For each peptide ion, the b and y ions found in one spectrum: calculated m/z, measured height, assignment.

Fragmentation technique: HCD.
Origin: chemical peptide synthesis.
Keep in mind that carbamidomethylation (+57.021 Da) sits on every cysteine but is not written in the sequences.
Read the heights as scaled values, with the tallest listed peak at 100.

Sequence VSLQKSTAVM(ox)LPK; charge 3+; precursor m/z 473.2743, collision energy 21
147.1128 1 y1
187.1077 17 b2
244.1656 4 y2
300.1918 2 b3
302.1804 2 y5++
337.6989 1 y6++
357.2496 1 y3
388.2227 2 y7++
428.2504 1 b4
495.7863 4 y9++
504.2850 5 y4
559.8156 10 y10++
603.3535 8 y5
616.3575 66 y11++
659.8736 100 y12++
674.3906 7 y6
744.4250 1 b7
775.4382 2 y7
815.4622 3 b8
862.4703 4 y8
990.5652 2 y9

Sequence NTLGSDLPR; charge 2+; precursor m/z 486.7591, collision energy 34
175.1190 6 y1
216.0979 27 b2
272.1717 13 y2
329.1819 3 b3
385.2558 31 y3
500.2827 7 y4
587.3148 13 y5
644.3362 100 y6
757.4203 61 y7
858.4680 3 y8

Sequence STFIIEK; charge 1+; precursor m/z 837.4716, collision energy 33
147.1128 16 y1
189.0870 5 b2
276.1554 26 y2
336.1554 100 b3
389.2395 49 y3
449.2395 81 b4
502.3235 18 y4
562.3235 8 b5
649.3920 7 y5
691.3661 3 b6

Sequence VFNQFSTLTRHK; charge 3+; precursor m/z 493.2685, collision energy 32
147.1128 10 y1
247.1441 22 b2
284.1717 11 y2
361.1870 3 b3
378.2298 5 y6++
421.7458 10 y7++
440.2728 9 y3
489.2456 3 b4
495.2800 20 y8++
541.3205 27 y4
559.3093 24 y9++
616.3307 100 y10++
636.3140 2 b5
654.4045 19 y5
689.8649 82 y11++
755.4523 25 y6
842.4843 59 y7
989.5527 51 y8
1117.6113 5 y9

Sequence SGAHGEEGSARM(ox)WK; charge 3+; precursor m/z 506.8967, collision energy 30
145.0608 16 b2
147.1128 13 y1
216.0979 7 b3
333.1921 4 y2
334.6353 2 b7++
353.1568 25 b4
397.7025 2 y6++
406.6621 2 b9++
410.1783 6 b5
426.2133 22 y7++
480.2275 9 y3
490.7346 12 y8++
520.2312 7 b11++
539.2208 8 b6
555.2559 7 y9++
583.7666 100 y10++
593.7489 12 b12++
636.3286 1 y4
652.2960 51 y11++
668.2634 9 b7
686.7886 15 b13++
687.8146 11 y12++
716.3253 4 y13++
725.2849 4 b8
851.4193 4 y7
1166.5259 2 y10

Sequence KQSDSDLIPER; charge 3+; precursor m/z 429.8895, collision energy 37
175.1190 44 y1
201.1108 11 y3++
257.1608 4 b2
304.1616 12 y2
344.1928 2 b3
401.2143 100 y3
459.2198 4 b4
514.2984 8 y4
546.2518 3 b5
627.3824 2 y5
661.2787 25 b6
774.3629 9 b7

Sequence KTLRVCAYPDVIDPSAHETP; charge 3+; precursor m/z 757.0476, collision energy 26
116.0706 39 y1
217.1183 13 y2
369.6745 16 y7++
379.7207 3 b6++
415.2393 6 b7++
427.1880 6 y8++
483.2198 10 y4
496.7709 97 b8++
545.2973 16 b9++
554.2569 3 y5
602.8108 84 b10++
639.3041 35 y12++
652.3450 100 b11++
708.8870 42 b12++
738.3417 87 y7
766.4005 74 b13++
829.4713 16 b7
853.3687 42 y8
893.9614 6 b16++
966.4527 29 y9
992.5346 81 b8
1027.0122 10 b18++
1065.5211 13 y10
1071.0203 6 y19++
1077.5360 13 b19++
1180.5481 6 y11
1204.6143 10 b10
1277.6008 16 y12
1303.6827 10 b11

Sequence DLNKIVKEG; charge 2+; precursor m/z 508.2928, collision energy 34
205.0819 25 y2
229.1183 68 b2
333.1768 100 y3
337.2158 7 y6++
342.2080 13 b6++
343.1612 33 b3
394.2372 57 y7++
432.2453 57 y4
450.7793 32 y8++
470.7767 59 b8++
471.2562 43 b4
545.3293 46 y5
584.3402 71 b5
683.4086 68 b6
787.4672 55 y7
811.5036 7 b7